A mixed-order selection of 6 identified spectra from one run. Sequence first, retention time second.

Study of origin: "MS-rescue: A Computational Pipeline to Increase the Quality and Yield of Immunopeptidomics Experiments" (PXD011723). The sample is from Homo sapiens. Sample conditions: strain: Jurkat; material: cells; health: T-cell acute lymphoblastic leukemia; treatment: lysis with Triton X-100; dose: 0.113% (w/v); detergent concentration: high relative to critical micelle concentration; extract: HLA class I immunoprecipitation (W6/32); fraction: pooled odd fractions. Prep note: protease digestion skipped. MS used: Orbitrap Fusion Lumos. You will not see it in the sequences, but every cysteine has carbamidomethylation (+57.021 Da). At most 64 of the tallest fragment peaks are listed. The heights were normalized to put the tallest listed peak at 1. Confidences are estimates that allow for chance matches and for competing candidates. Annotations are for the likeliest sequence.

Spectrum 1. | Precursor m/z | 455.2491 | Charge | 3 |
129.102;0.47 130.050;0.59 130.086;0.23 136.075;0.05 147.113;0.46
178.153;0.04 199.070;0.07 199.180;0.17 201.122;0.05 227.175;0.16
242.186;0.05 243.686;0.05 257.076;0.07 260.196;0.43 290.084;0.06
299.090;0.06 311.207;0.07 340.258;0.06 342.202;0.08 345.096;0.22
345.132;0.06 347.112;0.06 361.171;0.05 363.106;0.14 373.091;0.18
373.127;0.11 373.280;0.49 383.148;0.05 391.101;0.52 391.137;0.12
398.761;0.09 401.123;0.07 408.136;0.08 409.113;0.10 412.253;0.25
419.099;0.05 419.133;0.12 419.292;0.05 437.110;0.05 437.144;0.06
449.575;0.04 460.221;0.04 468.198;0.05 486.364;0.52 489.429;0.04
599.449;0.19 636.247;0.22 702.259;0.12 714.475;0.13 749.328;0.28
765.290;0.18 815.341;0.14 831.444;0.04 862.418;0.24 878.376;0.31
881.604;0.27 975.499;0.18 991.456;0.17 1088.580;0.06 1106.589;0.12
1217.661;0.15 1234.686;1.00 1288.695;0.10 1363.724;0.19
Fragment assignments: [(1234.69, "y10+"), (486.36, "y4+"), (373.28, "y3+"), (260.20, "y2+"), (878.38, "b7+"), (749.33, "b6+"), (1363.72, "prec+"), (991.46, "b8+"), (1217.66, "y10-NH3+"), (242.19, "y2-H2O+"), (201.12, "a2+"), (243.69, "y4++"), (136.08, "imm Y"), (449.58, "prec-NH3+++")]
Proposed peptide: EVEDLYELLKL (prob. 95%)
Elution time: 63.2 minutes

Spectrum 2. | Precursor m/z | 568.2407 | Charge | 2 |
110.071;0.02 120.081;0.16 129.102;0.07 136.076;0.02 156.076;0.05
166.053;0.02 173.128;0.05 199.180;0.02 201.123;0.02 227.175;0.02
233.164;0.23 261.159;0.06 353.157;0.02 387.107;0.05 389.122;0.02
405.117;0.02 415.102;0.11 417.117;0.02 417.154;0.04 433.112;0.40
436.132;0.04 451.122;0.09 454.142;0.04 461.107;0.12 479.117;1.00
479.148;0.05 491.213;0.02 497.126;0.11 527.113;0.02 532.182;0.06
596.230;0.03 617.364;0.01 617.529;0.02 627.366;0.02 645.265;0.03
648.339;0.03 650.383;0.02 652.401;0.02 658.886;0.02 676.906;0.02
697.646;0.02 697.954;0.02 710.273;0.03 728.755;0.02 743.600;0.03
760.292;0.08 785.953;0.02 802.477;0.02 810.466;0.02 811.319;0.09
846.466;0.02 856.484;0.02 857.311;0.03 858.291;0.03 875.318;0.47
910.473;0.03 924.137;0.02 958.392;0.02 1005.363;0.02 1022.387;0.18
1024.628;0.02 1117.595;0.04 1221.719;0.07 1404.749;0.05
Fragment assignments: [(875.32, "y7+"), (233.16, "a2+"), (1022.39, "y8+"), (120.08, "imm F"), (811.32, "y7-CH4SO+"), (760.29, "y6+"), (261.16, "b2+"), (532.18, "y4+"), (417.15, "y3+"), (858.29, "y7-NH3+"), (645.27, "y5+"), (857.31, "y7-H2O+"), (491.21, "b4+"), (110.07, "imm H"), (958.39, "y8-CH4SO+"), (1005.36, "y8-NH3+"), (166.05, "y1+"), (353.16, "y3-CH4SO+")]
Proposed peptide: LFDDIDHNM(+15.99) (prob. 99%)
Elution time: 56.0 minutes

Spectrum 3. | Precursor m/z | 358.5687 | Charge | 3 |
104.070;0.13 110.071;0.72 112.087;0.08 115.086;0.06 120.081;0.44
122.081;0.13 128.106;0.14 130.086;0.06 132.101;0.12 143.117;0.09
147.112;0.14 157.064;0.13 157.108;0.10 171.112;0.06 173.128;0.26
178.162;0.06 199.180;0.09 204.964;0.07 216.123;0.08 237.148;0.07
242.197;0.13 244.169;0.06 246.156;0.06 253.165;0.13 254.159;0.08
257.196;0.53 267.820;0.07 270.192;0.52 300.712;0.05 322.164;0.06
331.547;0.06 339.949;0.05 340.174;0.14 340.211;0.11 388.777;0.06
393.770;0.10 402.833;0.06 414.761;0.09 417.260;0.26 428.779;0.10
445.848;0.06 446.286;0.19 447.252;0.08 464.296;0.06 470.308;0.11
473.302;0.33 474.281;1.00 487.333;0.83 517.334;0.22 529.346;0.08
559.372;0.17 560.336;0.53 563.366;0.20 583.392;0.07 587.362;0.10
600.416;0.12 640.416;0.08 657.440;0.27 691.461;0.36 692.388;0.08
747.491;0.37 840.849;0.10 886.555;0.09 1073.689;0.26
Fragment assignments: [(474.28, "b4+"), (487.33, "y4+"), (270.19, "b2+"), (120.08, "imm F"), (657.44, "y6+"), (417.26, "b3+"), (1073.69, "prec+"), (446.29, "a4+"), (559.37, "a5+"), (147.11, "y1+"), (253.17, "b2-NH3+"), (242.20, "a2+"), (600.42, "y5+"), (470.31, "y4-NH3+"), (428.78, "b7++"), (587.36, "b5+"), (112.09, "imm R-NH3"), (640.42, "y6-NH3+"), (583.39, "y5-NH3+"), (244.17, "y4++"), (464.30, "b8++"), (130.09, "y1-NH3+"), (300.71, "y5++")]
Proposed peptide: RLFGLIRAK (prob. 99%)
Elution time: 42.8 minutes

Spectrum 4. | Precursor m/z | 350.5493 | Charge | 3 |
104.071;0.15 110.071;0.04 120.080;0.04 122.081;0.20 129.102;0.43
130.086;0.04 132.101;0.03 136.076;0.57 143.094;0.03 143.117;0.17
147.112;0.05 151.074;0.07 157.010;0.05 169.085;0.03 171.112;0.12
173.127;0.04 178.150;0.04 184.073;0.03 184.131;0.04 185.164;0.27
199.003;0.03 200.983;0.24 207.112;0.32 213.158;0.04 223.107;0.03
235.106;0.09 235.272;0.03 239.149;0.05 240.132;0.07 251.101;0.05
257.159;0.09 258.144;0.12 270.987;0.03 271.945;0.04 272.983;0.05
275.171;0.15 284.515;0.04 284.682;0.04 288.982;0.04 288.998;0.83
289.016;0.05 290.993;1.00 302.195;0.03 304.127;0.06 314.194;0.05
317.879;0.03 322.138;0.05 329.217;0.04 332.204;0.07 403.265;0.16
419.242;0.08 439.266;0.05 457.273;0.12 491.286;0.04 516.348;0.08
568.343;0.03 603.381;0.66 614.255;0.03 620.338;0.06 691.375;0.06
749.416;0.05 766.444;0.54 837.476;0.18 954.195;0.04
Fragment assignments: [(603.38, "y5+"), (136.08, "imm Y"), (766.44, "y6+"), (129.10, "y1-H2O+"), (185.16, "a2+"), (837.48, "y7+"), (403.27, "y3+"), (275.17, "y2+"), (258.14, "y2-NH3+"), (457.27, "int SLKQ"), (257.16, "y2-H2O+"), (516.35, "y4+"), (419.24, "y7++"), (304.13, "int AYS-H2O"), (749.42, "y6-NH3+"), (322.14, "int AYS"), (147.11, "y1+"), (329.22, "int SLK"), (130.09, "y1-NH3+"), (213.16, "b2+"), (302.20, "y5++")]
Proposed peptide: IVAYSLKQK (prob. 99%)
Elution time: 34.1 minutes

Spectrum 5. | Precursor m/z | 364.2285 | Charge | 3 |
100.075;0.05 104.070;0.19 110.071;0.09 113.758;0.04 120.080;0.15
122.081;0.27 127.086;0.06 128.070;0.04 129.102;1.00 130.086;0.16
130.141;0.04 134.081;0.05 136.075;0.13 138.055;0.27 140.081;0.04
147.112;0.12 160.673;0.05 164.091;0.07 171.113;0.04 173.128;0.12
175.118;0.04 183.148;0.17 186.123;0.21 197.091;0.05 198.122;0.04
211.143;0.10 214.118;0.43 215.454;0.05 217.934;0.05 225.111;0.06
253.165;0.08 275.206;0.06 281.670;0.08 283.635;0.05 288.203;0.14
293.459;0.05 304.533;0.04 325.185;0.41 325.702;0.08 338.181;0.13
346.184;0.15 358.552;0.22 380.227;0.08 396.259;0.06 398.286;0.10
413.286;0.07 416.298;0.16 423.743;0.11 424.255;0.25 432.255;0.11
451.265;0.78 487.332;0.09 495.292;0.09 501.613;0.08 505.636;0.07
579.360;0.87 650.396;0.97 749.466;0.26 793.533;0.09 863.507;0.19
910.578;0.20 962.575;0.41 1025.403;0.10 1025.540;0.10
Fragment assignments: [(650.40, "y5+"), (579.36, "y4+"), (451.27, "y3+"), (214.12, "int VN"), (962.58, "y8+"), (325.19, "b3-NH3+"), (749.47, "y6+"), (424.26, "b4-NH3+"), (358.55, "prec-NH3+++"), (186.12, "int VN-CO"), (863.51, "y7+"), (136.08, "imm Y"), (338.18, "y2+"), (432.26, "y7++"), (423.74, "y7-NH3++"), (398.29, "int KLR"), (211.14, "b2-NH3+"), (495.29, "b5-NH3+"), (325.70, "y5++"), (281.67, "y4-NH3++"), (171.11, "int VA")]
Proposed peptide: KVNVAKLRY (prob. 99%)
Elution time: 32.6 minutes

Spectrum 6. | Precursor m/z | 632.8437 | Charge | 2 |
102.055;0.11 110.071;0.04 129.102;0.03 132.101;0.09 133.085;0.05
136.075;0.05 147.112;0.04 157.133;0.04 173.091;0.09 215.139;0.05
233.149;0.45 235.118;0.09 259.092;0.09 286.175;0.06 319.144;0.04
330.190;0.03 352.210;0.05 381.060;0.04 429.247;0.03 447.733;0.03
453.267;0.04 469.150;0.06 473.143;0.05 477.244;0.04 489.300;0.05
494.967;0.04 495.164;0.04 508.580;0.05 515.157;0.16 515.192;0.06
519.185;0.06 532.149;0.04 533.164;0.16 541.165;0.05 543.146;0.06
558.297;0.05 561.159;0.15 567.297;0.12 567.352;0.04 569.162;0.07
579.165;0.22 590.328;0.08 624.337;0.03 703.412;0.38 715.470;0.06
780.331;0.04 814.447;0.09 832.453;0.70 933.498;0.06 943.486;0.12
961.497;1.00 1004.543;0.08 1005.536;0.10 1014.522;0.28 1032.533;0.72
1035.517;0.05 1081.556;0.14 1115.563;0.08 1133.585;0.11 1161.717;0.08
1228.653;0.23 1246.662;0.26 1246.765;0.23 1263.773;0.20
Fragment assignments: [(961.50, "b8+"), (1032.53, "b9+"), (832.45, "b7+"), (233.15, "y2+"), (703.41, "b6+"), (1014.52, "b9-H2O+"), (943.49, "b8-H2O+"), (567.30, "b10++"), (1133.59, "b10+"), (102.06, "imm E"), (235.12, "b2+"), (259.09, "int EE"), (173.09, "int AT"), (814.45, "b7-H2O+"), (132.10, "y1+"), (590.33, "b5+"), (1004.54, "a9+"), (1115.56, "b10-H2O+"), (286.18, "y3-H2O+"), (933.50, "a8+"), (215.14, "y2-H2O+"), (352.21, "b6++"), (453.27, "int PLEL"), (477.24, "b4+"), (110.07, "imm H"), (330.19, "b3-H2O+")]
Proposed peptide: HPLELLEEATL (prob. 99%)
Elution time: 81.0 minutes